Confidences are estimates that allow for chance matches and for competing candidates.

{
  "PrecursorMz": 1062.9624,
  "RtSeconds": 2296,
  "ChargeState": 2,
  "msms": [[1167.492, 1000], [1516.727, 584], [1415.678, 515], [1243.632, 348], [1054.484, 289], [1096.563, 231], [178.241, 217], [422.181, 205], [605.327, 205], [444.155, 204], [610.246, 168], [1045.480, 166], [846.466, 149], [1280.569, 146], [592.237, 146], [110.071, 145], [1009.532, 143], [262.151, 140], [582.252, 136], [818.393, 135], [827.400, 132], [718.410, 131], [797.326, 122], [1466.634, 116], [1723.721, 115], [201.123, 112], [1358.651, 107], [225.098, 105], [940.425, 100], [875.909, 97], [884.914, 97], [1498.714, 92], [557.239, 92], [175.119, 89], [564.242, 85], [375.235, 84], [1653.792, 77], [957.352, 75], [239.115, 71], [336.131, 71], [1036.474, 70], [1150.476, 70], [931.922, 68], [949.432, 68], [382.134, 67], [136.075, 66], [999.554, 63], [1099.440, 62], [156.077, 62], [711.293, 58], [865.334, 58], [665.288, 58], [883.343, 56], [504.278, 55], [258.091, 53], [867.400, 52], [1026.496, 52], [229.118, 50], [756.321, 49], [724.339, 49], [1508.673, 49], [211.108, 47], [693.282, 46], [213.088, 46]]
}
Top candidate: VSTNPC[Carbamidomethyl]GEIPLC[Carbamidomethyl]PYDSC[Carbamidomethyl]R
Estimated confidence: probable, 90%
PTMs: carbamidomethylation on C6, carbamidomethylation on C12 and carbamidomethylation on C17
Explained intensity: 28%
Bond coverage: 8 of 17
Measured neutral mass: 2123.910 Da
Cleavage: one end was not made by the enzyme
Explained peaks:
* 136.08 = Imm-Y
* 175.12 = y(1)
* 422.18 = y(3)
* 444.16 = int. PC[Carbamidomethyl]GE
* 557.24 = int. PC[Carbamidomethyl]GEI
* 797.33 = y(6)
* 940.43 = b(9)-18
* 957.35 = y(7)
* 1150.48 = y(9)-17
* 1167.49 = y(9)
* 1280.57 = y(10)
* 1466.63 = y(12)
* 1723.72 = y(14)

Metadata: Sample origin: Prevotella intermedia ATCC 25611 = DSM 20706. Recorded for this sample: strain: ATCC 25611. Proteins were cut into peptides with trypsin. The instrument was Orbitrap Fusion Lumos, and the fragmentation method was HCD.